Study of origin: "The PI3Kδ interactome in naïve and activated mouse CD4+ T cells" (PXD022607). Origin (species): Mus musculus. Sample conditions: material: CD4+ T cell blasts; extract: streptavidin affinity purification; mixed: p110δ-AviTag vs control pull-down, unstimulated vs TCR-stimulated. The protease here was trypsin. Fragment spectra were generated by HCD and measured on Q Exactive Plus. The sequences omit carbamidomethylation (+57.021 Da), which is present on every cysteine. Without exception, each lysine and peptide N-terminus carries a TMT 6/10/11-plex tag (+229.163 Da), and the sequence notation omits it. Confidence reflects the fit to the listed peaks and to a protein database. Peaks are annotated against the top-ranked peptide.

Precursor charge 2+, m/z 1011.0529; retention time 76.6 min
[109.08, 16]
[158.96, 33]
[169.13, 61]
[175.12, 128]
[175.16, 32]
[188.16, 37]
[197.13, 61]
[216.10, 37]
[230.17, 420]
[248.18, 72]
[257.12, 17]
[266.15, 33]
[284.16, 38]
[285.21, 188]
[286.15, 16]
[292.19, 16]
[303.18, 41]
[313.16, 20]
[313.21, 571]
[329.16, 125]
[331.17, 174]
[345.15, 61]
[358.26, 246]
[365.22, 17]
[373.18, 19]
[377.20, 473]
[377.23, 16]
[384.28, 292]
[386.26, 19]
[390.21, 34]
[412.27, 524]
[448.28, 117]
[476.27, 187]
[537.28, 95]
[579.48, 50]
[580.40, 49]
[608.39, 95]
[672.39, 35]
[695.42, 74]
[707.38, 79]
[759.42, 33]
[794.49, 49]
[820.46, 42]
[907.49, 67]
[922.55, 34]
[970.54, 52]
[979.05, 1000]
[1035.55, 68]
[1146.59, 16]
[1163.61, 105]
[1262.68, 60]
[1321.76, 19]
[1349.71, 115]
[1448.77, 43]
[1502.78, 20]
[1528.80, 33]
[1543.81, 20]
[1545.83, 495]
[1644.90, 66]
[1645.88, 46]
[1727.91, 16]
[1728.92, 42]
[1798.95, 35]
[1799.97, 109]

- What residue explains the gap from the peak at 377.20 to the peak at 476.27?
  The observed gap, 99.07, agrees with the residue mass of valine (V), 99.07.

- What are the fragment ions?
  p-CH4SO 2+ (979.05), b2-CH4SO (412.27), y14 (1545.83), b1 (377.20), tag ion (230.17), b2 (476.27), y1 (175.12), a2 (448.28), y12 (1349.71), y10 (1163.61), y4 (537.28), b4-CH4SO (608.39), y6 (707.38), b5-CH4SO (695.42), y9 (1035.55), y8 (907.49), y15 (1644.90), y11 (1262.68), b6-CH4SO (794.49), y13 (1448.77), y7 (820.46), y2 (303.18), int(PVS) (284.16), b4 (672.39), y3 (390.21), b7-CH4SO (922.55), int(PVS-H2O) (266.15), b5 (759.42), y14-NH3 (1528.80), y3-NH3 (373.18), b11-CH4SO (1321.76), y2-NH3 (286.15), y10-NH3 (1146.59)

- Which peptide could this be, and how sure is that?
  M[+15.9949]VPVSVQQSLAVFSQR [99%]

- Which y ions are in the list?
  y1, y2, y3, y4, y6, y7, y8, y9, y10, y11, y12, y13, y14 and y15.